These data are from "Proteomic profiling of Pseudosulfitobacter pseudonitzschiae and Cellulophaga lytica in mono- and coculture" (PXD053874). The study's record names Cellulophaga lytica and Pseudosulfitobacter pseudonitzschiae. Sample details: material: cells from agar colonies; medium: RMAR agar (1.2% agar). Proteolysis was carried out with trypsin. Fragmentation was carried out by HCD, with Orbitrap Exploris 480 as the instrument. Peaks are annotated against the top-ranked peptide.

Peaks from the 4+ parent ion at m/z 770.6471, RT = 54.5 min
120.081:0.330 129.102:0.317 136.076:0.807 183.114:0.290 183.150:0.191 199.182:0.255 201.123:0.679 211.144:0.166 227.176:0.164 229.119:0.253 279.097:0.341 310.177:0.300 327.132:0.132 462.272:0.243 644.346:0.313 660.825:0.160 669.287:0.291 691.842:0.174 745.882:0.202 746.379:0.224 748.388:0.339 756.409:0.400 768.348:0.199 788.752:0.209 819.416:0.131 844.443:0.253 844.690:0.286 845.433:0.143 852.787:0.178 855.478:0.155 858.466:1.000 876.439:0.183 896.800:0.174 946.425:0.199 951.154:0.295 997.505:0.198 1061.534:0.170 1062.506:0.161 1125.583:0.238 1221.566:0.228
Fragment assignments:
m/z 120.081: F immonium
m/z 129.102: y1-H2O+
m/z 136.076: Y immonium
m/z 183.150: internal-PI-CO
m/z 199.182: internal-IL-CO
m/z 201.123: a2+
m/z 211.144: internal-PI
m/z 227.176: internal-IL
m/z 229.119: b2+
m/z 279.097: internal-YD
m/z 310.177: y2+
m/z 660.825: y10++
m/z 745.882: y12++
m/z 746.379: y12++ M+1
m/z 819.416: y13++
m/z 858.466: y21+++
m/z 876.439: y14++
m/z 896.800: y22+++
m/z 946.425: y7+
m/z 951.154: y23+++
m/z 1061.534: y17++
m/z 1125.583: y18++
m/z 1221.566: y9+
Proposed peptide: EVYDPILKELQNFGIVFKEYNTEYK
Match probability: 99%
Alternative assignments: none close
Elemental formula: C145H215N31O43 | Mass error: +0.1 ppm | Explained intensity: 64% | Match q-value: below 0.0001 | Protein match: Saccharopine dehydrogenase (NADP(+), L-lysine-forming) (Celly_0913, F0RDJ7) | Protein positions: 424-448 | Species: Cellulophaga lytica | Precursor neutral mass: 3078.559 Da | Residues the ladder does not order: E1-V2, P5-L7, E9-Q11, G14-I15, F17-K18, E19-E23, Y24-K25